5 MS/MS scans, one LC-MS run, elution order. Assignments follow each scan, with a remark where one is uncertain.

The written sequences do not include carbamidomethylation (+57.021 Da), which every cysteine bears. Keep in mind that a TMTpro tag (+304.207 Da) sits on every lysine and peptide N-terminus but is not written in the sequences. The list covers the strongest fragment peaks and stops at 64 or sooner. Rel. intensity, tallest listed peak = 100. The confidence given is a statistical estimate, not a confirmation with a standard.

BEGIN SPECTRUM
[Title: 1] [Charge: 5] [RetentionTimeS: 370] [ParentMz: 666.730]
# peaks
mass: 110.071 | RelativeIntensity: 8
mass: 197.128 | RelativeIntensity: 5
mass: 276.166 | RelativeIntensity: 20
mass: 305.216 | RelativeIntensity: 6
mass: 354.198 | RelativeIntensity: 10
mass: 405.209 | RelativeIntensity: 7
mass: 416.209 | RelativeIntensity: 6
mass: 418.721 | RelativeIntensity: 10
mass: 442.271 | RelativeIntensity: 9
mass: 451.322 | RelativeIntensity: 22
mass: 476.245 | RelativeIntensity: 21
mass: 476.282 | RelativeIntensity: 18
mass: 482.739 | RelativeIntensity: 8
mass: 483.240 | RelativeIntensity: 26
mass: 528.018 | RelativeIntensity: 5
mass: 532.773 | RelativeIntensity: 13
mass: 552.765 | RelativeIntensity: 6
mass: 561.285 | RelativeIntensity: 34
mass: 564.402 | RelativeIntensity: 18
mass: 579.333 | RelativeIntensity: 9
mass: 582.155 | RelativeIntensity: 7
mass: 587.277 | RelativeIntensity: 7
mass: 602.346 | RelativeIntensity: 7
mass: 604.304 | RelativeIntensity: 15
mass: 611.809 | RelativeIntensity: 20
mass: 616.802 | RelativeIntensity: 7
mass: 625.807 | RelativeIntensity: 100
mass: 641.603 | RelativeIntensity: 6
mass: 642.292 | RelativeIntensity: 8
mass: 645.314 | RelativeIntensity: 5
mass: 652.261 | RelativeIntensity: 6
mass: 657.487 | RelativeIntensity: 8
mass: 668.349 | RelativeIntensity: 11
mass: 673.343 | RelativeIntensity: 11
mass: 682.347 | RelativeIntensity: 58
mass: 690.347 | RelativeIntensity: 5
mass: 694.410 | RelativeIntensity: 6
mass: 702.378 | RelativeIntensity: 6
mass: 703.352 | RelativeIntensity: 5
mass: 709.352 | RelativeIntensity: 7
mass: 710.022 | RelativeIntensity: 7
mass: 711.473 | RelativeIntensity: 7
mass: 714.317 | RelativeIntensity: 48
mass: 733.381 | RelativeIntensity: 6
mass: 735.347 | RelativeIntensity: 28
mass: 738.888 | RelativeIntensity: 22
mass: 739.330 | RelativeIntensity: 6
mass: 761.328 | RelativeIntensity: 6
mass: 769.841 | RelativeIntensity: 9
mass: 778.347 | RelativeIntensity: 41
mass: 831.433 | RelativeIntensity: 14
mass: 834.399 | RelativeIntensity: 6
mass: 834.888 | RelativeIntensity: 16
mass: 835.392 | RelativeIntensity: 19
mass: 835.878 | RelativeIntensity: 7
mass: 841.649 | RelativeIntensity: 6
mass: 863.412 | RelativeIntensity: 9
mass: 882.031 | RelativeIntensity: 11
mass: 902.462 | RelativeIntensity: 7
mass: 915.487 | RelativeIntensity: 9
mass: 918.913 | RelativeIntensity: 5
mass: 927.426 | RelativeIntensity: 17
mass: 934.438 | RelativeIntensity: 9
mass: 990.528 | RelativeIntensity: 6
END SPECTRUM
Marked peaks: none
Leading candidate: none found

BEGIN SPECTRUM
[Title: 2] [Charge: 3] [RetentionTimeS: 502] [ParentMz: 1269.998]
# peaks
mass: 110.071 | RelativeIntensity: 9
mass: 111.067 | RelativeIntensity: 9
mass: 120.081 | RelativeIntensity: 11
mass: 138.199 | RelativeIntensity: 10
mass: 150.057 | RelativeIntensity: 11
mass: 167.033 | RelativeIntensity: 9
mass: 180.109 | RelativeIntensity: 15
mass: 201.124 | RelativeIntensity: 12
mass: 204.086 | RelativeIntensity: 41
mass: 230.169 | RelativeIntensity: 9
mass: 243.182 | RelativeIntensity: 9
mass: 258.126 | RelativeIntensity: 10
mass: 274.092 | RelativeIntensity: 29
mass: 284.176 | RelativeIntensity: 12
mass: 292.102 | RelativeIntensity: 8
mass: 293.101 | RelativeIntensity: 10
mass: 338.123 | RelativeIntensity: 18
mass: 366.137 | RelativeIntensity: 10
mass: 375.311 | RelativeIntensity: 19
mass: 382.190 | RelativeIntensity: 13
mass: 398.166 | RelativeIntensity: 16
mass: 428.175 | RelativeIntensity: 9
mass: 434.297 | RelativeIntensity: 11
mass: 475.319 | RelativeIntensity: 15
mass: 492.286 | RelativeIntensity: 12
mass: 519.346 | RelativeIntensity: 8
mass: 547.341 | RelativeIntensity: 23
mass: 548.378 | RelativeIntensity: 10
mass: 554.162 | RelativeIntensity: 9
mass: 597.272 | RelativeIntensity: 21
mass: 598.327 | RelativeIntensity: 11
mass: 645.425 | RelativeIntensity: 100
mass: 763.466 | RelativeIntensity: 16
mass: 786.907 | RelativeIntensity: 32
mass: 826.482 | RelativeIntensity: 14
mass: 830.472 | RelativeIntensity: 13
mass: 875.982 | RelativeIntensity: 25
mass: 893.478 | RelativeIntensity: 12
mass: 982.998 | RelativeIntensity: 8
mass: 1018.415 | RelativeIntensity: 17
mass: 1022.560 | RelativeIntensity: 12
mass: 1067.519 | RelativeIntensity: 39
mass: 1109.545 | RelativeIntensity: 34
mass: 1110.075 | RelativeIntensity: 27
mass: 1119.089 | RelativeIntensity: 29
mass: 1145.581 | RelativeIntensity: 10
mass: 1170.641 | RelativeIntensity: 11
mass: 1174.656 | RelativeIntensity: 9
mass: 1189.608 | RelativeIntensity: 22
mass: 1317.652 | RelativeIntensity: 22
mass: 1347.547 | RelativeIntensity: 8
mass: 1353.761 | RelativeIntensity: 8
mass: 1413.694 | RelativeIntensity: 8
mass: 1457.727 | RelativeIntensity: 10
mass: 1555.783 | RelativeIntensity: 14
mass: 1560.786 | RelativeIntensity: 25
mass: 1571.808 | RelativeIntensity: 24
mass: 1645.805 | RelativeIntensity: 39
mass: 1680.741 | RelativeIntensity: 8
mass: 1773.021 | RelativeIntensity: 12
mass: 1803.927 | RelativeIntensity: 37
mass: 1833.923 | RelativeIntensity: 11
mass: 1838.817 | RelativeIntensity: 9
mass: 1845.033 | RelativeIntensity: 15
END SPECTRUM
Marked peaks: {"y(2) +PK": 548.378, "y(3) +P": 645.425, "y(7)": 1174.656, "y(11)": 1571.808, "y(13) +FD": 1833.923, "b(2) +LE": 547.341, "b(5) +APD": 830.472, "b(8) +ADE": 1145.581, "b(12)": 1845.033, "y(1)-NH3": 434.297, "y(10)-NH3": 1457.727, "b(15)-NH3++": 1110.075, "a(2)": 519.346, "int DPGQ": 398.166, "immonium H": 110.071, "immonium F": 120.081}
Leading candidate: LEAPDADELPKGEFDPGQDTYQHPPK picked at isotope +1
Conf.: leaning

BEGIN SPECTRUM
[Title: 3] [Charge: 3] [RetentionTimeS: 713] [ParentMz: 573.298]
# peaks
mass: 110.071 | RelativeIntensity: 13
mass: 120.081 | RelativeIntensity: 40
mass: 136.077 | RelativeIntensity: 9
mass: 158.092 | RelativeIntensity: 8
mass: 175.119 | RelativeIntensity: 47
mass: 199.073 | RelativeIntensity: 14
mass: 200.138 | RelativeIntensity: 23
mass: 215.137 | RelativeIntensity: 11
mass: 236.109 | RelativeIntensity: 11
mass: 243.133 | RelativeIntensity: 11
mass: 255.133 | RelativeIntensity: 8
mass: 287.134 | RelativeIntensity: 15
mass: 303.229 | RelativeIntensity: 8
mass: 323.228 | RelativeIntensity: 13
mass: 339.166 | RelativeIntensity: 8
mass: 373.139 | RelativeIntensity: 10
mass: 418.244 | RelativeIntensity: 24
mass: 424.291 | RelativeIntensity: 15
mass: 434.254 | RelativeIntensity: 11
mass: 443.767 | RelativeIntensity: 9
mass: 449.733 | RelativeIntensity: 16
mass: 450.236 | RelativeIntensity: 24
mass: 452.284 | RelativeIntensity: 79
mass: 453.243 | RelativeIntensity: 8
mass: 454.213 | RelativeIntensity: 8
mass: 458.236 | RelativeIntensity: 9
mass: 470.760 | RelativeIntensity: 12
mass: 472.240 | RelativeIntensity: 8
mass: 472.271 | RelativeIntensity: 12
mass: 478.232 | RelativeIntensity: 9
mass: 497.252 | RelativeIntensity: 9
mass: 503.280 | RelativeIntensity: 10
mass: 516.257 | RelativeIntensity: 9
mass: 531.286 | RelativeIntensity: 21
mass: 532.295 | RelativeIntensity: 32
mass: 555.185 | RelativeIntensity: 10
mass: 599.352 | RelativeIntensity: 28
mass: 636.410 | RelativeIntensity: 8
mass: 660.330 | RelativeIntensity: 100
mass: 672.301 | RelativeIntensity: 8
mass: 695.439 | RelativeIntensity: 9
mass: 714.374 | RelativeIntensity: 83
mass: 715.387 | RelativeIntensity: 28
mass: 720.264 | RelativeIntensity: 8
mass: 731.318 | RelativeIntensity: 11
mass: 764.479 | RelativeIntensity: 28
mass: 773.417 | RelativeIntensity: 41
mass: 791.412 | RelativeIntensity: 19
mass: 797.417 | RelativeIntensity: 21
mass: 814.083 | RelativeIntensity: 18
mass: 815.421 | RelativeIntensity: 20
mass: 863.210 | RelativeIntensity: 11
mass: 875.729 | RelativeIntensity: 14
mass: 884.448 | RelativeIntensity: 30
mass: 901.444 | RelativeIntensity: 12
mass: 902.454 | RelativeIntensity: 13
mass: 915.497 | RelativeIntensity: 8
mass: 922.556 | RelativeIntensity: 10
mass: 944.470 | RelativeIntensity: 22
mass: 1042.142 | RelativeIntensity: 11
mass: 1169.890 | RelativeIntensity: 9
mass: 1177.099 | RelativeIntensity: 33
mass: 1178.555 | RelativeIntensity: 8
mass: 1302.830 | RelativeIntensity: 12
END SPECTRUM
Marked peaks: {"y(1) +R": 175.119, "y(4) +NLE": 531.286, "y(5) +E": 660.330, "y(6) +L": 773.417, "y(7) +E": 902.454, "b(1) +F": 452.284, "b(2) +F": 599.352, "b(3) +D": 714.374, "b(4) +T": 815.421, "b(5) +E": 944.470, "y(1)-NH3": 158.092, "y(2)-NH3": 287.134, "y(7)-H2O": 884.448, "b(4)-H2O": 797.417, "a(1)": 424.291, "int EL-CO": 215.137, "int EL": 243.133, "immonium F": 120.081}
Leading candidate: FFDTELENLER picked at isotope +1
Conf.: confident
Chemical formula: C71[13C]7H118N16[15N]2O25

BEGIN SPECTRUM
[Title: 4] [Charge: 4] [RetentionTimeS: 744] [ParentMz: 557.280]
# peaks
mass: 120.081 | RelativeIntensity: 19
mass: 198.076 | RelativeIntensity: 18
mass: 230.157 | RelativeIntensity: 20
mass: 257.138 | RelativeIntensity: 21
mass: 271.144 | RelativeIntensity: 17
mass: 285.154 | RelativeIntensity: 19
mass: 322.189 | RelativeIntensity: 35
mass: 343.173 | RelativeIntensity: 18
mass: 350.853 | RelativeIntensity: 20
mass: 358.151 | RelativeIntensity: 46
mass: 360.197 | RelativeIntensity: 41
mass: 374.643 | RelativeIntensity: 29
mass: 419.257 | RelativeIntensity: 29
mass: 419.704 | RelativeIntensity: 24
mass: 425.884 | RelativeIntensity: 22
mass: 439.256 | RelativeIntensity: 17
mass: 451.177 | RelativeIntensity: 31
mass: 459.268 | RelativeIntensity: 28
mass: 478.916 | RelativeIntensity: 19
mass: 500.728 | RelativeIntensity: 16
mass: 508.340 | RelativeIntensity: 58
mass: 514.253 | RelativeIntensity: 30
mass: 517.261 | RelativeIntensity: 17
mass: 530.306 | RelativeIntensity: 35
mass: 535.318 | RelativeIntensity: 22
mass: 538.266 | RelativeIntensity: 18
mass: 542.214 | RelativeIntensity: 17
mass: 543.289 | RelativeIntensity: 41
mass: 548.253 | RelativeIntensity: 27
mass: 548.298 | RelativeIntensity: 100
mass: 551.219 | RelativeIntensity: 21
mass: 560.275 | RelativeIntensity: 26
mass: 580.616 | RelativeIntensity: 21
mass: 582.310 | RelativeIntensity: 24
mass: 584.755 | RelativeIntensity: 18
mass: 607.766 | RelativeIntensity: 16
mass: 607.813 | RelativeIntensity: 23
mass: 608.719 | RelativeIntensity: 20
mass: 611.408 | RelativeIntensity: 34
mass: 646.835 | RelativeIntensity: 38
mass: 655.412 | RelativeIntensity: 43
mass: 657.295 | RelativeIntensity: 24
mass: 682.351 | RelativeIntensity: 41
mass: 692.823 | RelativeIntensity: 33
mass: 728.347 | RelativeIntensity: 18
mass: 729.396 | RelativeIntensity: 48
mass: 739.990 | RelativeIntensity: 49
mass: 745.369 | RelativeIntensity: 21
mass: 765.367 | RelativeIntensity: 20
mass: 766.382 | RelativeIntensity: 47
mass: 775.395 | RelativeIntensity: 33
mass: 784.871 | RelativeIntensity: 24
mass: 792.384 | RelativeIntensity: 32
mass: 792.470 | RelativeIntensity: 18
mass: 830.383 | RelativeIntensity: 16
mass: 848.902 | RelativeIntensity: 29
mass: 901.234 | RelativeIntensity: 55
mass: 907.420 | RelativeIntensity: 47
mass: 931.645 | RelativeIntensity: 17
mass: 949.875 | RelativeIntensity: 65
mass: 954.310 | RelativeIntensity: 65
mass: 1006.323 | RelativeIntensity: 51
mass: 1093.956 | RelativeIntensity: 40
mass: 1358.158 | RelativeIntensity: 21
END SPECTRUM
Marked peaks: {"y(3) +NAR": 360.197, "y(4) +V": 459.268, "y(5) +A": 530.306, "y(7) +AQ": 729.396, "y(12)++": 646.835, "y(13)++ +A": 682.351, "y(15)++ +DA": 775.395, "b(1) +N": 419.257, "b(2) +E": 548.298, "b(4) +ED": 792.384, "y(3)-NH3": 343.173, "y(5)-NH3++": 257.138, "y(15)-H2O++": 766.382, "int AVN": 285.154}
Leading candidate: NEEDAAELVALAQAVNAR + a calcium ion in place of two protons (+37.947 Da) (site open)
Conf.: fairly confident

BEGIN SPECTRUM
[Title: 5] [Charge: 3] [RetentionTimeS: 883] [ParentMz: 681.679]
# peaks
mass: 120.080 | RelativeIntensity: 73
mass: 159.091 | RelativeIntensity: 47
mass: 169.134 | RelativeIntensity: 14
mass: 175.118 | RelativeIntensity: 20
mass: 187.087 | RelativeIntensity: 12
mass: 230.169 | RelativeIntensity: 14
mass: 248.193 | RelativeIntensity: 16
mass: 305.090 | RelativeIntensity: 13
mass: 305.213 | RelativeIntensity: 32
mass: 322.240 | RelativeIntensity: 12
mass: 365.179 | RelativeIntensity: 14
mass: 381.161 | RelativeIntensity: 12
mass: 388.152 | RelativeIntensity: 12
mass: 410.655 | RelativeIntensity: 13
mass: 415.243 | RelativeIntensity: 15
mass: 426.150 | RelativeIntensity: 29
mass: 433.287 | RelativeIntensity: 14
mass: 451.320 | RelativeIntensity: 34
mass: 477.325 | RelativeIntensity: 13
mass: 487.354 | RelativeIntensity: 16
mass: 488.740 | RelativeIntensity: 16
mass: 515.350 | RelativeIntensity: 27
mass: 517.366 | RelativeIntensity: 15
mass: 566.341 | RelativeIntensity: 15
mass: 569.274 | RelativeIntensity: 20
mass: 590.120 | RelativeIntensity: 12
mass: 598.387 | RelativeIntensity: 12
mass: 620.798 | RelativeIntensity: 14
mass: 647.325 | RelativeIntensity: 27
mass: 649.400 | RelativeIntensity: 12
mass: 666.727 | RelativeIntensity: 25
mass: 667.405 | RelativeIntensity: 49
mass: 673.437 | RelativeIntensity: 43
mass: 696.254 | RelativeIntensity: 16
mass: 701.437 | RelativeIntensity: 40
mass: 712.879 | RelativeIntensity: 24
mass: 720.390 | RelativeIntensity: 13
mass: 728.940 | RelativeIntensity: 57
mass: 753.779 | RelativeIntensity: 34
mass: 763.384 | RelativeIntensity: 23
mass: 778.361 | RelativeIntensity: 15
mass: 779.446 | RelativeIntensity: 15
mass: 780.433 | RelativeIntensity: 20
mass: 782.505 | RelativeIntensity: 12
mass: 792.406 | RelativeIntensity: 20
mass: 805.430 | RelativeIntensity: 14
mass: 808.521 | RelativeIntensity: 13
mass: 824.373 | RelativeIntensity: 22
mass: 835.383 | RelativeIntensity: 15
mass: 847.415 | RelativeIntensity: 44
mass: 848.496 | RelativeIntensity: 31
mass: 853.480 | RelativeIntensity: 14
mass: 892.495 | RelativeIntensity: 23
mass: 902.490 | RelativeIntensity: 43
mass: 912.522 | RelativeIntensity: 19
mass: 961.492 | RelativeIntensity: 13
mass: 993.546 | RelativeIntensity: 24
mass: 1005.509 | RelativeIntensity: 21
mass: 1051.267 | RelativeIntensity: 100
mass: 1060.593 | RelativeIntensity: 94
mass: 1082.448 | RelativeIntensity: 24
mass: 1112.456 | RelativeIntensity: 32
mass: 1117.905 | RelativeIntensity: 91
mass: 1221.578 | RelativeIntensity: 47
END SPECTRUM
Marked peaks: {"y(1) +R": 175.118, "y(5)": 647.325, "y(6) +M": 778.361, "y(7) +G": 835.383, "y(9) +CS": 1082.448, "b(2) +PL": 515.350, "b(4) +WF": 848.496, "a(2)": 487.354, "a(3)": 673.437, "int CSG": 305.090, "immonium F": 120.080, "immonium W": 159.091, "whole tag": 305.213}
Leading candidate: PLWFICSGMGTQWR
Conf.: fairly confident
Chemical formula: C88[13C]7H140N22[15N]2O22S2

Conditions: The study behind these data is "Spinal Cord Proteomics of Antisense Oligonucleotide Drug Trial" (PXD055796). The sample is from Homo sapiens. Digest: trypsin. Measured on Orbitrap Astral (HCD).